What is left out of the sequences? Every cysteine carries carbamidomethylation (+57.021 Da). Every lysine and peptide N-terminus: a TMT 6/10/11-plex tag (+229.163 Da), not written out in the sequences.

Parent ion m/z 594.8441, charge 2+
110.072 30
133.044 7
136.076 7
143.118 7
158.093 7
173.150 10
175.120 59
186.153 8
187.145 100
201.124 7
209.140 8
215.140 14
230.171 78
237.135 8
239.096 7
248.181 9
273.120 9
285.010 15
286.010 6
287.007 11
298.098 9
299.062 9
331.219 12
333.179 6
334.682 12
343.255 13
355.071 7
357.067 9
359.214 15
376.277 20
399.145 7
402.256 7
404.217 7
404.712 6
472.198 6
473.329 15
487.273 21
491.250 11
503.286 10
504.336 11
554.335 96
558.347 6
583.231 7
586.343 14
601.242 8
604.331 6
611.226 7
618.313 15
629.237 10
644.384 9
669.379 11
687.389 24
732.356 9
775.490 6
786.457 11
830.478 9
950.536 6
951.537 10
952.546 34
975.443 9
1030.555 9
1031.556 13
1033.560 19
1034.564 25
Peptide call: EQVTVIN(deam)R
Certainty: firm
Competing matches: n/a
Error: +2.0 ppm
Intensity explained: 28%
Protein's organism: Mus musculus
Precursor neutral mass: 1187.674 Da
Residues the ladder does not order: I6-N7
What each peak is: 230.171 = whole tag | 175.120 = y1 | 687.389 = b4 | 487.273 = b2 | 359.214 = b1 | 586.343 = b3 | 331.219 = a1 | 786.457 = b5 | 669.379 = b4-18 | 830.478 = y7 | 273.120 = y2-17 | 158.093 = y1-17 | 558.347 = a3

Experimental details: The sample analysed here came from Mus musculus. Conditions of this sample: strain: C57BL/6J; material: pancreatic islets.